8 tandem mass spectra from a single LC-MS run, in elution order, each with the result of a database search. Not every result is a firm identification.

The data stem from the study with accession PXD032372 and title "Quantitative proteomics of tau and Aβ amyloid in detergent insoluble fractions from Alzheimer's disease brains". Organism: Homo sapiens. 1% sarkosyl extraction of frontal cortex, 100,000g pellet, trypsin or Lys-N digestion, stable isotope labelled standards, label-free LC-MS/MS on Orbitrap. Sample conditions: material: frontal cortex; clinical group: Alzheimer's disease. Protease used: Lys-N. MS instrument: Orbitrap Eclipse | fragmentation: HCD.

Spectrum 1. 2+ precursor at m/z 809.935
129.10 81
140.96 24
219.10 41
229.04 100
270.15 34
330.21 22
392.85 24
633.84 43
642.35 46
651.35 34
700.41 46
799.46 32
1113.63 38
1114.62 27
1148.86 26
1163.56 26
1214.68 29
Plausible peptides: {"KTKENVVQSVTSVAE": 0.90}
Formula: C68H119N19O26
Cleavages seen: 6 of 14
Protein match: Gamma-synuclein (SNCG, O76070)
Peak annotations:
129.10 81 ?
140.96 24 ?
219.10 41 y2
229.04 100 ?
270.15 34 ?
330.21 22 ?
392.85 24 ?
633.84 43 ?
642.35 46 b12-H2O++
651.35 34 b12++
700.41 46 b6
799.46 32 b7
1113.63 38 b10
1114.62 27 ?
1148.86 26 ?
1163.56 26 ?
1214.68 29 b11

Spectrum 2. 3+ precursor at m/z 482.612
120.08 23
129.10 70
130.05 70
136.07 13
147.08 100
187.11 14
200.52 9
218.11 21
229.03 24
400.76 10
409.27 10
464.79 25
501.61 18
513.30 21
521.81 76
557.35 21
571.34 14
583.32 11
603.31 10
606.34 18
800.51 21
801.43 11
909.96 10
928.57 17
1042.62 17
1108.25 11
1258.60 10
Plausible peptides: {"KIGRFVVQNVSAQ": 0.99}
Formula: C64H108N20O18
Cleavages seen: 6 of 12
Protein match: Heat shock protein 105 kDa (HSPH1, Q92598)
Peak annotations:
120.08 23 imm(F)
129.10 70 ?
130.05 70 y1-NH3
136.07 13 ?
147.08 100 y1
187.11 14 int VS
200.52 9 ?
218.11 21 y2
229.03 24 ?
400.76 10 b7++
409.27 10 ?
464.79 25 b8++
501.61 18 ?
513.30 21 b9-NH3++
521.81 76 b9++
557.35 21 ?
571.34 14 b10++
583.32 11 ?
603.31 10 ?
606.34 18 ?
800.51 21 b7
801.43 11 ?
909.96 10 ?
928.57 17 b8
1042.62 17 b9
1108.25 11 ?
1258.60 10 ?

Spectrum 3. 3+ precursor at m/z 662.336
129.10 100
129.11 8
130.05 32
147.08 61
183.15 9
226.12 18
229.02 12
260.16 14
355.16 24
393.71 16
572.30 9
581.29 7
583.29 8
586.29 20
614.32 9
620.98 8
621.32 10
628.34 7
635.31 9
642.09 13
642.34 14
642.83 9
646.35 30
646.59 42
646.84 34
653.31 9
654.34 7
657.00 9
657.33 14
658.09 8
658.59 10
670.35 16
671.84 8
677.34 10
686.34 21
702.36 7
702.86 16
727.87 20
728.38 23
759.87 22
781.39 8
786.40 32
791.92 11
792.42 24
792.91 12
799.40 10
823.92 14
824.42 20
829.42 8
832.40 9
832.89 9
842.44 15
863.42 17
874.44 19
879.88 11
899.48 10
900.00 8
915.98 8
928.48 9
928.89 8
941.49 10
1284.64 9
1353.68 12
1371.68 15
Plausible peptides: {"KRASPNSDDTVLSPQELQ": 0.90}
Formula: C82H137N25O32
Cleavages seen: 5 of 17
Protein match: Armadillo repeat-containing X-linked protein 3 (ARMCX3, Q9UH62)
Peak annotations:
129.10 100 ?
129.11 8 imm(R)
130.05 32 y1-NH3
147.08 61 y1
183.15 9 ?
226.12 18 ?
229.02 12 ?
260.16 14 y2
355.16 24 int PQE
393.71 16 ?
572.30 9 ?
581.29 7 ?
583.29 8 ?
586.29 20 b11++
614.32 9 y5
620.98 8 ?
621.32 10 ?
628.34 7 ?
635.31 9 ?
642.09 13 ?
642.34 14 ?
642.83 9 b12++
646.35 30 ?
646.59 42 ?
646.84 34 ?
653.31 9 ?
654.34 7 ?
657.00 9 ?
657.33 14 ?
658.09 8 ?
658.59 10 ?
670.35 16 ?
671.84 8 ?
677.34 10 b13-H2O++
686.34 21 b13++
702.36 7 ?
702.86 16 ?
727.87 20 ?
728.38 23 ?
759.87 22 ?
781.39 8 ?
786.40 32 ?
791.92 11 ?
792.42 24 ?
792.91 12 ?
799.40 10 ?
823.92 14 ?
824.42 20 ?
829.42 8 ?
832.40 9 ?
832.89 9 ?
842.44 15 ?
863.42 17 b16++
874.44 19 ?
879.88 11 ?
899.48 10 ?
900.00 8 ?
915.98 8 ?
928.48 9 ?
928.89 8 ?
941.49 10 ?
1284.64 9 b12
1353.68 12 b13-H2O
1371.68 15 b13

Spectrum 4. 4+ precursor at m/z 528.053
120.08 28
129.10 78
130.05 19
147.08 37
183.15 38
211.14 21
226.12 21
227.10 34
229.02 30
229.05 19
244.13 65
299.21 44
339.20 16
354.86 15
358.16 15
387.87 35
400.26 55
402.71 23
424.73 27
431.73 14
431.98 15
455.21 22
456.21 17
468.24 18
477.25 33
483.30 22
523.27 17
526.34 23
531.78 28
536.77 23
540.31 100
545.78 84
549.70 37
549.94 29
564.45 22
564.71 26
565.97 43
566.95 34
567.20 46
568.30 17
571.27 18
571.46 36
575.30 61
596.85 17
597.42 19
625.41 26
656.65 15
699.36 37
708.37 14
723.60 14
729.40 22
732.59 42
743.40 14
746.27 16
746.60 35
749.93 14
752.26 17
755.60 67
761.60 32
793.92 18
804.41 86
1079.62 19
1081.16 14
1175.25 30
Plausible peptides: {"KRIQVPIEDILPSKEEKS": 0.90}
Formula: C93H161N25O30
Cleavages seen: 5 of 17
Protein match: Nuclear receptor coactivator 7 (NCOA7, Q8NI08)
Peak annotations:
120.08 28 ?
129.10 78 ?
130.05 19 ?
147.08 37 ?
183.15 38 ?
211.14 21 ?
226.12 21 ?
227.10 34 ?
229.02 30 ?
229.05 19 ?
244.13 65 ?
299.21 44 ?
339.20 16 ?
354.86 15 ?
358.16 15 ?
387.87 35 ?
400.26 55 ?
402.71 23 y7++
424.73 27 ?
431.73 14 ?
431.98 15 ?
455.21 22 ?
456.21 17 ?
468.24 18 ?
477.25 33 ?
483.30 22 ?
523.27 17 ?
526.34 23 b4
531.78 28 ?
536.77 23 ?
540.31 100 b9++
545.78 84 ?
549.70 37 ?
549.94 29 ?
564.45 22 ?
564.71 26 ?
565.97 43 ?
566.95 34 ?
567.20 46 ?
568.30 17 ?
571.27 18 ?
571.46 36 ?
575.30 61 ?
596.85 17 b10++
597.42 19 a5
625.41 26 b5
656.65 15 ?
699.36 37 ?
708.37 14 ?
723.60 14 ?
729.40 22 ?
732.59 42 ?
743.40 14 ?
746.27 16 ?
746.60 35 ?
749.93 14 ?
752.26 17 ?
755.60 67 ?
761.60 32 ?
793.92 18 ?
804.41 86 y7
1079.62 19 b9
1081.16 14 ?
1175.25 30 ?

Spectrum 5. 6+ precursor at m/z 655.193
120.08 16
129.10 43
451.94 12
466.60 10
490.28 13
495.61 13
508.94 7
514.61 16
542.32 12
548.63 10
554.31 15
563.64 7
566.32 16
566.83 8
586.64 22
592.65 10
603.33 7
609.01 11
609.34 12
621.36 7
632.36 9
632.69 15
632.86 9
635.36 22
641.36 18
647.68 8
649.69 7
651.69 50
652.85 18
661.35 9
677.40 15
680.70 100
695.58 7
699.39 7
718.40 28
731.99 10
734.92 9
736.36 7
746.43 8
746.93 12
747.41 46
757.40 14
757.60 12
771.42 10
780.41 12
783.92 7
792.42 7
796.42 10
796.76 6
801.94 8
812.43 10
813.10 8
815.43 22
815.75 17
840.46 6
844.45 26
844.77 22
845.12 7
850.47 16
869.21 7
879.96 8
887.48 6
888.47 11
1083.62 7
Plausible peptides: {"KRLLEGSLGEPTPLPPPTSQQPPVGAPHRASGTSPLKQ": 0.60, "other": 0.40}
Peak annotations:
120.08 16 ?
129.10 43 ?
451.94 12 ?
466.60 10 ?
490.28 13 ?
495.61 13 ?
508.94 7 ?
514.61 16 ?
542.32 12 b10++
548.63 10 ?
554.31 15 ?
563.64 7 ?
566.32 16 ?
566.83 8 ?
586.64 22 ?
592.65 10 ?
603.33 7 ?
609.01 11 ?
609.34 12 ?
621.36 7 ?
632.36 9 b12-H2O++
632.69 15 ?
632.86 9 b12-NH3++
635.36 22 ?
641.36 18 b12++
647.68 8 ?
649.69 7 ?
651.69 50 ?
652.85 18 ?
661.35 9 ?
677.40 15 ?
680.70 100 ?
695.58 7 ?
699.39 7 ?
718.40 28 ?
731.99 10 ?
734.92 9 ?
736.36 7 ?
746.43 8 b14++
746.93 12 b14++ M+1
747.41 46 ?
757.40 14 ?
757.60 12 ?
771.42 10 ?
780.41 12 ?
783.92 7 ?
792.42 7 ?
796.42 10 ?
796.76 6 ?
801.94 8 y16++
812.43 10 y24+++
813.10 8 ?
815.43 22 ?
815.75 17 ?
840.46 6 ?
844.45 26 ?
844.77 22 ?
845.12 7 ?
850.47 16 y17++
869.21 7 ?
879.96 8 ?
887.48 6 ?
888.47 11 y9
1083.62 7 b10

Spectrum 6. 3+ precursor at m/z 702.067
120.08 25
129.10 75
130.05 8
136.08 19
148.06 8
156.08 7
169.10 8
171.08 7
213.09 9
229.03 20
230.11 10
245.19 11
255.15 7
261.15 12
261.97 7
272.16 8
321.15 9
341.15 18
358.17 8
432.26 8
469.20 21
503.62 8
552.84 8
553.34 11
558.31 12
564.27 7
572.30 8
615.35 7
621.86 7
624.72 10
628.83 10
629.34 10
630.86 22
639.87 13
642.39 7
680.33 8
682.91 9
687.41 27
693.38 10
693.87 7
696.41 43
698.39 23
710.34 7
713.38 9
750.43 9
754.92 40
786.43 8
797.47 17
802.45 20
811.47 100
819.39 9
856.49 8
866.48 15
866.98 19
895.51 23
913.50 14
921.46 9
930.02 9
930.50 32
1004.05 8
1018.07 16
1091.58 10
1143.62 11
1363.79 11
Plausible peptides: {"KRQSHLLLQSSIPDQQLL": 0.99}
Formula: C92H158N28O28
Cleavages seen: 9 of 17
Protein match: Shootin-1 (SHTN1, A0MZ66)
Peak annotations:
120.08 25 ?
129.10 75 ?
130.05 8 ?
136.08 19 ?
148.06 8 ?
156.08 7 ?
169.10 8 ?
171.08 7 ?
213.09 9 ?
229.03 20 ?
230.11 10 ?
245.19 11 y2
255.15 7 ?
261.15 12 ?
261.97 7 ?
272.16 8 ?
321.15 9 ?
341.15 18 int PDQ
358.17 8 ?
432.26 8 b7++
469.20 21 int PDQQ
503.62 8 ?
552.84 8 b9++
553.34 11 b9++ M+1
558.31 12 ?
564.27 7 ?
572.30 8 ?
615.35 7 ?
621.86 7 ?
624.72 10 ?
628.83 10 ?
629.34 10 ?
630.86 22 b11-H2O++
639.87 13 b11++
642.39 7 ?
680.33 8 ?
682.91 9 ?
687.41 27 b12-H2O++
693.38 10 ?
693.87 7 ?
696.41 43 b12++
698.39 23 ?
710.34 7 ?
713.38 9 y6
750.43 9 b6
754.92 40 ?
786.43 8 ?
797.47 17 ?
802.45 20 b14++
811.47 100 ?
819.39 9 ?
856.49 8 ?
866.48 15 b15++
866.98 19 b15++ M+1
895.51 23 ?
913.50 14 y8
921.46 9 ?
930.02 9 ?
930.50 32 b16++
1004.05 8 ?
1018.07 16 ?
1091.58 10 ?
1143.62 11 ?
1363.79 11 ?

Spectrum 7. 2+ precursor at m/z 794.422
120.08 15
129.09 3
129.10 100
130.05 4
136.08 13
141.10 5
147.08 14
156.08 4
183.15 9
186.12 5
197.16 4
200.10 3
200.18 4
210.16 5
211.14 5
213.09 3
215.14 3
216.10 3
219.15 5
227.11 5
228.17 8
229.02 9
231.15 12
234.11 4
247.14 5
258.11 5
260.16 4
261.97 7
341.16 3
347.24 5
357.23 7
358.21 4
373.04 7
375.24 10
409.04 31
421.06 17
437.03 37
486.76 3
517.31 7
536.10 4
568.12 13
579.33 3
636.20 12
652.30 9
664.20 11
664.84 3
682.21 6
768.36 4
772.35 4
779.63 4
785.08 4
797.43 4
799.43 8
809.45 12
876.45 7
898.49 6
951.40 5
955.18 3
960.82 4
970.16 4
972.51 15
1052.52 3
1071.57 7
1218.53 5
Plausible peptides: {"KGPQEVAVYVQELQ": 0.90}
Formula: C71H114N18O23
Cleavages seen: 6 of 13
Protein match: Early endosome antigen 1 (EEA1, Q15075)
Peak annotations:
120.08 15 ?
129.09 3 ?
129.10 100 ?
130.05 4 y1-NH3
136.08 13 imm(Y)
141.10 5 ?
147.08 14 y1
156.08 4 ?
183.15 9 ?
186.12 5 b2
197.16 4 ?
200.10 3 ?
200.18 4 ?
210.16 5 ?
211.14 5 ?
213.09 3 ?
215.14 3 ?
216.10 3 ?
219.15 5 ?
227.11 5 ?
228.17 8 ?
229.02 9 ?
231.15 12 ?
234.11 4 ?
247.14 5 ?
258.11 5 ?
260.16 4 y2
261.97 7 ?
341.16 3 ?
347.24 5 ?
357.23 7 ?
358.21 4 ?
373.04 7 ?
375.24 10 ?
409.04 31 ?
421.06 17 ?
437.03 37 ?
486.76 3 b9++
517.31 7 ?
536.10 4 ?
568.12 13 ?
579.33 3 ?
636.20 12 ?
652.30 9 ?
664.20 11 ?
664.84 3 b12++
682.21 6 ?
768.36 4 ?
772.35 4 ?
779.63 4 ?
785.08 4 ?
797.43 4 ?
799.43 8 ?
809.45 12 b8
876.45 7 ?
898.49 6 ?
951.40 5 ?
955.18 3 ?
960.82 4 ?
970.16 4 ?
972.51 15 b9
1052.52 3 ?
1071.57 7 b10
1218.53 5 ?
Likely also present: KLGVTANDVKNVIIWGNHSSTQYPDVNHA (4+), giving 227.11 y2; 341.16 y3; 652.30 y6; 799.43 b8; 898.49 b9; 1218.53 y11

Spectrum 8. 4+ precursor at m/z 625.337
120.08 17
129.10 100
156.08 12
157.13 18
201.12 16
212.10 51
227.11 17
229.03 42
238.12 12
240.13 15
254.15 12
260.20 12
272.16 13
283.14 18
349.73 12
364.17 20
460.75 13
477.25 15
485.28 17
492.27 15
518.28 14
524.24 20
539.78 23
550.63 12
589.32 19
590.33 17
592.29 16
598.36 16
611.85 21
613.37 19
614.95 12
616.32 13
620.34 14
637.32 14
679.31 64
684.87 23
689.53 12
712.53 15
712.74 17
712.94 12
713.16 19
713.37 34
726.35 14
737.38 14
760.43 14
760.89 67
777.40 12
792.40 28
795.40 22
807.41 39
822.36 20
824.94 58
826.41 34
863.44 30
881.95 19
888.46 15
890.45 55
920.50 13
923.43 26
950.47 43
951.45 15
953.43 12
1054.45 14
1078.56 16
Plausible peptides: {"KAVEDGIKVADLELEEGLAEEKL": 0.90}
Formula: C109H184N26O40
Cleavages seen: 7 of 22
Protein match: Calcium/calmodulin-dependent protein kinase type IV (CAMK4, Q16566)
Peak annotations:
120.08 17 ?
129.10 100 ?
156.08 12 ?
157.13 18 ?
201.12 16 ?
212.10 51 ?
227.11 17 ?
229.03 42 ?
238.12 12 ?
240.13 15 ?
254.15 12 ?
260.20 12 y2
272.16 13 ?
283.14 18 ?
349.73 12 ?
364.17 20 ?
460.75 13 ?
477.25 15 ?
485.28 17 ?
492.27 15 ?
518.28 14 y4
524.24 20 ?
539.78 23 ?
550.63 12 ?
589.32 19 y5
590.33 17 ?
592.29 16 ?
598.36 16 ?
611.85 21 ?
613.37 19 ?
614.95 12 ?
616.32 13 ?
620.34 14 b12++
637.32 14 ?
679.31 64 ?
684.87 23 b13++
689.53 12 ?
712.53 15 ?
712.74 17 ?
712.94 12 ?
713.16 19 ?
713.37 34 b7
726.35 14 ?
737.38 14 ?
760.43 14 ?
760.89 67 ?
777.40 12 ?
792.40 28 ?
795.40 22 ?
807.41 39 ?
822.36 20 ?
824.94 58 ?
826.41 34 ?
863.44 30 ?
881.95 19 ?
888.46 15 y8
890.45 55 b17-NH3++
920.50 13 ?
923.43 26 ?
950.47 43 ?
951.45 15 ?
953.43 12 ?
1054.45 14 ?
1078.56 16 ?